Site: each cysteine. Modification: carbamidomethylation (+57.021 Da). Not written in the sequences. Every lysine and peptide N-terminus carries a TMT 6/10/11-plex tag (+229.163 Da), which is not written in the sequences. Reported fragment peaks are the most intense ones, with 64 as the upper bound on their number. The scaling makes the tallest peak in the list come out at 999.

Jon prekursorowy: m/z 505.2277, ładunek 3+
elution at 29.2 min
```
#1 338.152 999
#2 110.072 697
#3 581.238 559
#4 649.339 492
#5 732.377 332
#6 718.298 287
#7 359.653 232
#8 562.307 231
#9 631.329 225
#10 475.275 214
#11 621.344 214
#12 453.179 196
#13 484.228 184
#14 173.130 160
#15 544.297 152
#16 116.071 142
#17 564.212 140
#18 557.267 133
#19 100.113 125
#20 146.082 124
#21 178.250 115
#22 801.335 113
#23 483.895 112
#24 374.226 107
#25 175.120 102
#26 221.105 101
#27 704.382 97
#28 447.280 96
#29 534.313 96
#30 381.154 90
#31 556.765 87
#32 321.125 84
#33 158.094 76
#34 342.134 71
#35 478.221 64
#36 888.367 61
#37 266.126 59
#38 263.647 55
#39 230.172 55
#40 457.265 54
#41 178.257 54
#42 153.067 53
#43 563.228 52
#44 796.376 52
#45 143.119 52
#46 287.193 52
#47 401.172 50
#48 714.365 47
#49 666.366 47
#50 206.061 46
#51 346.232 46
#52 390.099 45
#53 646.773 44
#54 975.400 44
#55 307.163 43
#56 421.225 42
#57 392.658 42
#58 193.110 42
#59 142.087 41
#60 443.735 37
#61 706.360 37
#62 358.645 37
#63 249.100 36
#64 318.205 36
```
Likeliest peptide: GSTSSM(+15.99)HQDM(+31.99)R (prob. 90%)
Mods: oxidation on M6 and dioxidation on M10 | Molecular formula: C54[13C]4H97N18[15N]O24S2 | Precursor mass error: +7.4 ppm | Source protein: 2-dehydropantoate 2-reductase (Dhaf_0294, B8G0U3) | Residues: 253-263 | Neutral mass: 1512.661 Da | Residues the ladder does not order: none
Fragment assignments:
- 175.120: y1
- 338.152: y2
- 453.179: y3
- 581.238: y4
- 718.298: y5
- 359.653: y5^2+
- 287.193: b1
- 374.226: b2
- 475.275: b3
- 562.307: b4
- 649.339: b5
- 796.376: b6
- 158.094: y1-NH3
- 321.125: y2-NH3
- 563.228: y4-H2O
- 564.212: y4-NH3
- 801.335: y6-CH4SO
- 888.367: y7-CH4SO
- 975.400: y8-CH4SO
- 457.265: b3-H2O
- 544.297: b4-H2O
- 631.329: b5-H2O
- 732.377: b6-CH4SO
- 346.232: a2
- 447.280: a3
- 534.313: a4
- 621.344: a5
- 483.895: p-CH4SO^3+
- 266.126: internal-HQ
- 381.154: internal-HQD
- 110.072: imm. H
- 230.172: tag ion
- 484.228: p-CH4SO^3+ isotope

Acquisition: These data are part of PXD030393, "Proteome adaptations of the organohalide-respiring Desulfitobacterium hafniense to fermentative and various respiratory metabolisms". The sample originates from Desulfitobacterium hafniense DCB-2. Sample details: strain: DCB-2; material: cells; extract: OFF-Gel peptide fraction; fraction: 10. The digest was prepared with trypsin. How were the spectra acquired? On Orbitrap Fusion Lumos, using HCD.